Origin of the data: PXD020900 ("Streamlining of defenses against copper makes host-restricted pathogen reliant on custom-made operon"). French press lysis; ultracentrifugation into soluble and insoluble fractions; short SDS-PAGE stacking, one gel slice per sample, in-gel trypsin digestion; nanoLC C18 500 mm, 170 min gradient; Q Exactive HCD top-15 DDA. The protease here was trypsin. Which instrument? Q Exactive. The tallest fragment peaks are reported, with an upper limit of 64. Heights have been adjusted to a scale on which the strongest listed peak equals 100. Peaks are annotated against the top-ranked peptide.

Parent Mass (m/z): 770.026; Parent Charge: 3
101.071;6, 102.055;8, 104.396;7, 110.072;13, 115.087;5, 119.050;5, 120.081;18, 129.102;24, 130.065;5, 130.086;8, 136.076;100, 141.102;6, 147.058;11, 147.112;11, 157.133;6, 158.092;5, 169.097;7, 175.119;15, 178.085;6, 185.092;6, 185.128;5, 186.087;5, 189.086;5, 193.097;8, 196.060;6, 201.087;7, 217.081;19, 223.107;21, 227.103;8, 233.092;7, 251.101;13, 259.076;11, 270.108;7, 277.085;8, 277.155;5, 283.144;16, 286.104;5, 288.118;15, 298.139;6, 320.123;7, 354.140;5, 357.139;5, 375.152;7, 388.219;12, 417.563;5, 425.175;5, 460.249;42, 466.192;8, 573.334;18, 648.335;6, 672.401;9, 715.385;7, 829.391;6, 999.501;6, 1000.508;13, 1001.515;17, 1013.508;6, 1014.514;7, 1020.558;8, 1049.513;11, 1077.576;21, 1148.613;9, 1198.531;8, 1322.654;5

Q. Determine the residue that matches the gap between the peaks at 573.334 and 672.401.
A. The match is valine (V): gap 99.067, residue mass 99.068.

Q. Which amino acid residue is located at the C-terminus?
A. The residue is arginine (R).

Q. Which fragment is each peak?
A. 175.119 = y1, 460.249 = y4, 573.334 = y5, 672.401 = y6, 1020.558 = y9, 1077.576 = y10, 1148.613 = y11, 1322.654 = y12, 829.391 = y15²⁺, 251.101 = b2, 158.092 = y1-NH3, 233.092 = b2-H2O, 320.123 = b3-H2O, 223.107 = a2, 157.133 = int. AL-CO, 185.128 = int. AL, 189.086 = int. TS, 201.087 = int. EA, 217.081 = int. SE, 270.108 = int. SEA-H2O, 288.118 = int. SEA, 375.152 = int. SSEA, 102.055 = immonium E, 110.072 = immonium H, 136.076 = immonium Y

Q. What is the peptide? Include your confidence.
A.
#1 YSSEALGDYC[Propionamide]AGPNHVLPTSR (0.90)

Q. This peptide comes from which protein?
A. Histidinol dehydrogenase (hisD, Q7WDY4), residues 363 to 383.

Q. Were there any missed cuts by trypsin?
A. Missed cleavages: none.

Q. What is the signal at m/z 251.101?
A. The peak at m/z 251.101 belongs to b2, i.e. the first 2 residues (YS), charge 1+.

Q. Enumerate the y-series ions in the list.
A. y1, y4, y5, y6, y9, y10, y11, y12 and y15.